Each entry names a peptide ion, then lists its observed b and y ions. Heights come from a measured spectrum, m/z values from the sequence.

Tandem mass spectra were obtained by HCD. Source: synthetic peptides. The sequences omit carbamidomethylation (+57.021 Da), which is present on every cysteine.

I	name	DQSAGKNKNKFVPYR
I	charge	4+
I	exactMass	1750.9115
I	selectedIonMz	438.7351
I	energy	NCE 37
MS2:
175.119,0.32 [y_1]
218.121,0.14 [y_3++]
244.093,0.10 [b_2]
267.655,0.01 [y_4++]
331.125,0.01 [b_3]
338.182,0.15 [y_2]
341.190,0.01 [y_5++]
405.237,0.01 [y_6++]
435.235,1.00 [y_3]
450.926,0.01 [y_11+++]
474.605,0.01 [y_12+++]
503.616,0.01 [y_13+++]
534.303,0.22 [y_4]
583.327,0.02 [y_9++]
647.375,0.01 [y_10++]
675.886,0.04 [y_11++]
681.372,0.17 [y_5]
711.404,0.01 [y_12++]
809.467,0.04 [y_6]
923.510,0.03 [y_7]
1051.605,0.01 [y_8]
//

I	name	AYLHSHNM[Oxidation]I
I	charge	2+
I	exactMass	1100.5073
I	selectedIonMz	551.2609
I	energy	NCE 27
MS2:
132.102,0.01 [y_1]
235.108,0.51 [b_2]
279.137,0.15 [y_2]
348.192,0.07 [b_3]
355.174,0.03 [b_6++]
377.669,0.22 [y_6++]
393.180,0.11 [y_3]
412.196,0.57 [b_7++]
434.211,0.42 [y_7++]
485.251,0.15 [b_4]
485.714,1.00 [b_8++]
515.742,0.17 [y_8++]
530.239,0.09 [y_4]
572.283,0.07 [b_5]
617.271,0.31 [y_5]
709.342,0.12 [b_6]
754.330,0.53 [y_6]
823.385,0.16 [b_7]
867.414,0.34 [y_7]
970.420,0.03 [b_8]
1030.477,0.02 [y_8]
//

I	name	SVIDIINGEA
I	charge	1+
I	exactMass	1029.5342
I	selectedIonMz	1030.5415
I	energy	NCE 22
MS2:
187.108,0.03 [b_2]
300.192,0.02 [b_3]
390.162,0.06 [y_4]
415.219,0.36 [b_4]
503.246,0.37 [y_5]
528.303,0.95 [b_5]
616.330,0.12 [y_6]
641.387,0.79 [b_6]
731.357,0.12 [y_7]
755.430,0.43 [b_7]
812.451,0.30 [b_8]
844.441,0.13 [y_8]
941.494,1.00 [b_9]
//

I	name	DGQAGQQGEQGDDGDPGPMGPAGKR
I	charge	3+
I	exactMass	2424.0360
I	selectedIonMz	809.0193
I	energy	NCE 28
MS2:
173.056,0.12 [b_2]
175.119,0.07 [y_1]
301.114,0.46 [b_3]
360.235,0.05 [y_3]
372.151,0.21 [b_4]
407.224,0.15 [y_8++]
429.173,0.06 [b_5]
435.734,0.09 [y_9++]
484.261,0.86 [y_10++]
528.325,0.11 [y_5]
557.231,0.05 [b_6]
570.285,0.03 [y_12++]
585.347,0.20 [y_6]
627.798,0.04 [y_13++]
685.290,0.07 [b_7]
713.823,0.08 [y_15++]
716.387,0.04 [y_7]
777.852,0.07 [y_16++]
813.440,0.12 [y_8]
842.373,0.04 [y_17++]
870.461,0.08 [y_9]
870.884,0.28 [y_18++]
934.913,0.15 [y_19++]
967.514,1.00 [y_10]
998.943,0.03 [y_20++]
1027.453,0.50 [y_21++]
1062.972,0.31 [y_22++]
1139.563,0.08 [y_12]
1254.590,0.04 [y_13]
1369.616,0.03 [y_14]
1426.638,0.05 [y_15]
//

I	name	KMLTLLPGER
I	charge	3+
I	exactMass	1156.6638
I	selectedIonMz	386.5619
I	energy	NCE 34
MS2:
175.119,0.24 [y_1]
181.095,0.01 [y_3++]
229.622,0.46 [y_4++]
260.143,0.02 [b_2]
304.162,0.03 [y_2]
361.183,0.32 [y_3]
373.227,0.09 [b_3]
458.236,1.00 [y_4]
474.274,0.08 [b_4]
492.283,0.01 [b_9++]
571.320,0.02 [y_5]
587.359,0.19 [b_5]
684.404,0.01 [y_6]
700.443,0.01 [b_6]
//

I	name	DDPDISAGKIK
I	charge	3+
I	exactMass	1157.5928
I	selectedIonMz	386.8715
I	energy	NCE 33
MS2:
147.113,1.00 [y_1]
231.061,0.14 [b_2]
260.197,0.50 [y_2]
388.292,0.05 [y_3]
445.313,0.18 [y_4]
464.777,0.08 [y_9++]
516.350,0.16 [y_5]
603.382,0.33 [y_6]
716.466,0.09 [y_7]
831.493,0.17 [y_8]
//

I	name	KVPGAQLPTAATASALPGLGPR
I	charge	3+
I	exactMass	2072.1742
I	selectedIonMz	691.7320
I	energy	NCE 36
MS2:
175.119,0.02 [y_1]
228.171,0.09 [b_2]
272.172,0.02 [y_2]
298.679,0.11 [y_6++]
329.193,0.06 [y_3]
347.716,0.01 [b_7++]
355.221,0.01 [y_7++]
382.245,0.01 [b_4]
446.766,0.02 [b_9++]
453.282,0.01 [b_5]
482.285,0.06 [b_10++]
499.299,0.10 [y_5]
517.803,0.04 [b_11++]
568.327,0.04 [b_12++]
581.341,0.06 [b_6]
596.352,1.00 [y_6]
603.846,0.01 [b_13++]
647.362,0.05 [b_14++]
690.386,0.01 [y_15++]
694.425,0.12 [b_7]
709.436,0.27 [y_7]
780.473,0.21 [y_8]
867.505,0.43 [y_9]
892.525,0.05 [b_9]
938.542,0.18 [y_10]
963.562,0.06 [b_10]
1034.599,0.07 [b_11]
1039.589,0.10 [y_11]
1110.627,0.04 [y_12]
1135.647,0.01 [b_12]
1181.664,0.01 [y_13]
1282.711,0.01 [y_14]
1364.753,0.01 [b_15]
1379.764,0.02 [y_15]
//

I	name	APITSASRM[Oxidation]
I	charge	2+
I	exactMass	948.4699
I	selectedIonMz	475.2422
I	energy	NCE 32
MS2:
166.053,0.74 [y_1]
169.097,0.49 [b_2]
282.181,0.06 [b_3]
383.229,0.03 [b_4]
409.186,0.07 [y_3]
439.724,0.18 [y_8++]
480.223,0.10 [y_4]
567.255,0.30 [y_5]
668.303,1.00 [y_6]
781.387,0.37 [y_7]
//

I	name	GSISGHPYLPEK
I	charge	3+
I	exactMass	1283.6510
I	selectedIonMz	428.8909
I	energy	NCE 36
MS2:
145.061,0.12 [b_2]
147.113,0.24 [y_1]
258.145,0.11 [b_3]
276.155,0.11 [y_2]
345.177,0.01 [b_4]
373.208,1.00 [y_3]
373.708,0.04 [y_6++]
402.198,0.01 [b_5]
442.237,0.05 [y_7++]
470.748,0.01 [y_8++]
486.292,0.14 [y_4]
505.259,0.01 [b_10++]
514.264,0.09 [y_9++]
539.257,0.01 [b_6]
570.806,0.01 [y_10++]
649.356,0.05 [y_5]
746.408,0.33 [y_6]
940.489,0.01 [y_8]
1027.521,0.01 [y_9]
//

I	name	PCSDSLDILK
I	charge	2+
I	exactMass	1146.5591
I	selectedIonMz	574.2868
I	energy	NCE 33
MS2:
147.113,1.00 [y_1]
258.091,0.53 [b_2]
260.197,0.51 [y_2]
345.123,0.09 [b_3]
373.281,0.17 [y_3]
460.150,0.21 [b_4]
525.760,0.10 [y_9++]
688.424,0.13 [y_6]
775.293,0.52 [b_7]
803.451,0.20 [y_7]
888.377,0.17 [b_8]
890.483,0.68 [y_8]
1050.514,0.77 [y_9]
//

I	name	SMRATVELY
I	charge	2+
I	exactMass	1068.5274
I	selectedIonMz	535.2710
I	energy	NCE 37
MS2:
182.081,0.40 [y_1]
219.080,0.01 [b_2]
274.136,0.01 [b_5++]
295.165,0.09 [y_2]
323.671,0.01 [b_6++]
375.181,0.06 [b_3]
388.192,0.01 [b_7++]
446.218,0.02 [b_4]
547.266,0.12 [b_5]
646.334,0.20 [b_6]
775.377,1.00 [b_7]
851.462,0.01 [y_7]
888.461,0.09 [b_8]
//

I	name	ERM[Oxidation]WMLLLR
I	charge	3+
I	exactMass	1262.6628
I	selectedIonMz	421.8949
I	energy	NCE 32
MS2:
175.119,0.37 [y_1]
201.147,0.01 [y_3++]
257.689,0.01 [y_4++]
286.151,0.07 [b_2]
288.203,0.28 [y_2]
310.136,0.02 [b_4++]
375.657,0.01 [b_5++]
401.287,0.67 [y_3]
432.199,0.03 [b_6++]
433.186,0.15 [b_3]
514.371,1.00 [y_4]
567.817,0.01 [y_8++]
619.266,0.27 [b_4]
645.412,0.13 [y_5]
750.306,0.12 [b_5]
831.491,0.01 [y_6]
863.390,0.02 [b_6]
//